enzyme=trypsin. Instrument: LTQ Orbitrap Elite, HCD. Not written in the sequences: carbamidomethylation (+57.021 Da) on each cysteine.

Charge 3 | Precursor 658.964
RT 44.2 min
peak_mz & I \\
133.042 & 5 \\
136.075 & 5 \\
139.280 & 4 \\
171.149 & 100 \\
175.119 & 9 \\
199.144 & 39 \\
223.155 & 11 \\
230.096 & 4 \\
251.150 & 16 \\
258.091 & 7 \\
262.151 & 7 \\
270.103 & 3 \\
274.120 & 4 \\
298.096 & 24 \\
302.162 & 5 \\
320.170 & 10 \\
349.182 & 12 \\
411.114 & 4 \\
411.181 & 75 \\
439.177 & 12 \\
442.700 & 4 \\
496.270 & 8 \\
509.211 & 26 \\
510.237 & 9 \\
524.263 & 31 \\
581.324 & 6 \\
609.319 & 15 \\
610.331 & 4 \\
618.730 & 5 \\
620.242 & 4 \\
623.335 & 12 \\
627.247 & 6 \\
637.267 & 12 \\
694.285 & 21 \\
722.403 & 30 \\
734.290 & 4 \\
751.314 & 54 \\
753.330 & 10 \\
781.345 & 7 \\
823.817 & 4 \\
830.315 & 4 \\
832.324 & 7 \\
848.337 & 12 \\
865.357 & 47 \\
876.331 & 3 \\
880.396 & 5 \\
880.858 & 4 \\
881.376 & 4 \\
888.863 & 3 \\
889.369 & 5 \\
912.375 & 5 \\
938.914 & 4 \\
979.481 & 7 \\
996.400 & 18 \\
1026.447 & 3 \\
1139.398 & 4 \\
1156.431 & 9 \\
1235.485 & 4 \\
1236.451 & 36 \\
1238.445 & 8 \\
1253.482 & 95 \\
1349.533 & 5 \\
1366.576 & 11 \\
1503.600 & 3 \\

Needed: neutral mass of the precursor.
Applying (m/z − 1.00728) × 3 yields 1973.870 Da.

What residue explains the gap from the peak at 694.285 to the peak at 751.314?
The gap equals 57.029 and corresponds to glycine (G), which has a residue mass of 57.021.

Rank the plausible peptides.
VVICHLPCMNGGQCSSR, probability 99%

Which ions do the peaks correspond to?
133.04 [C(cam) immonium], 171.15 [a2+], 175.12 [y1+], 199.14 [b2+], 223.16 [internal-HL-CO], 230.10 [internal-PC-CO], 251.15 [internal-HL], 258.09 [internal-PC], 262.15 [y2+], 270.10 [internal-CH-CO], 274.12 [internal-IC], 298.10 [internal-CH], 349.18 [y3+], 411.18 [internal-ICH], 509.21 [y4+], 524.26 [internal-ICHL], 581.32 [a5+], 609.32 [b5+], 618.73 [y11-NH3++], 620.24 [y5-NH3+], 627.25 [y11++], 637.27 [y5+], 694.29 [y6+], 722.40 [b6+], 734.29 [y7-NH3+], 751.31 [y7+], 823.82 [y14-NH3++], 832.32 [y14++], 848.34 [y8-NH3+], 865.36 [y8+], 888.86 [y15++], 889.37 [y15++ isotope], 979.48 [b8+], 996.40 [y9+], 1139.40 [y10-NH3+], 1156.43 [y10+], 1235.49 [y11-H2O+], 1236.45 [y11-NH3+], 1253.48 [y11+], 1349.53 [y12-NH3+], 1366.58 [y12+], 1503.60 [y13+]

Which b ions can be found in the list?
b2, b5, b6 and b8.

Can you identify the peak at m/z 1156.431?
m/z 1156.431 is identified as y10+, representing the last 10 residues (CMNGGQCSSR), charge 1+.

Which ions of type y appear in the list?
y1, y2, y3, y4, y5, y6, y7, y8, y9, y10, y11, y12, y13, y14 and y15.